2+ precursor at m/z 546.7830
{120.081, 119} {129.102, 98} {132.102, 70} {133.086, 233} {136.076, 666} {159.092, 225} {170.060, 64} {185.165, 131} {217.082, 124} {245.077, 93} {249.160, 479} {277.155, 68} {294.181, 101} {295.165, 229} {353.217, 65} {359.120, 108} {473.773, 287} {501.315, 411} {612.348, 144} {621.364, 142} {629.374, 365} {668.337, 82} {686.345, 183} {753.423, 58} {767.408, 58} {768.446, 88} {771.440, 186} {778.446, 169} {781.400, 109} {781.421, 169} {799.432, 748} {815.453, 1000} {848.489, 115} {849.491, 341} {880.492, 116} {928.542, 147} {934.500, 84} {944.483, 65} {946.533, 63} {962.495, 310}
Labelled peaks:
m/z 294.181: y2
m/z 621.364: y5
m/z 848.489: y7
m/z 245.077: b2
m/z 359.120: b3
m/z 277.155: y2-NH3
m/z 217.082: a2
m/z 120.081: immonium F
Leading candidate: DENLVEVKF 0.90
Modified residues: none; Formula: C49H77N11O17; Explained intensity: 10%; Cleavages seen: 4 of 8; Stretches of unproven order: D1-E2, V5-V7, K8-F9

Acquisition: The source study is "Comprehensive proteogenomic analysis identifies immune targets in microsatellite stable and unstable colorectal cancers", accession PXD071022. Derived from Homo sapiens. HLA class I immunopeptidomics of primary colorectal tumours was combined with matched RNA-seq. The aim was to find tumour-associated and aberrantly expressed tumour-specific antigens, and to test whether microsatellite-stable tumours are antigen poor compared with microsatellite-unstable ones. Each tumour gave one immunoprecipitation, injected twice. Experimental condition: material: primary tumor tissue (rectum); clinical group: rectum adenocarcinoma; extract: HLA class I peptides (W6/32 immunoprecipitation). The peptides went into the measurement without being digested by a protease. Recorded on Orbitrap Ascend.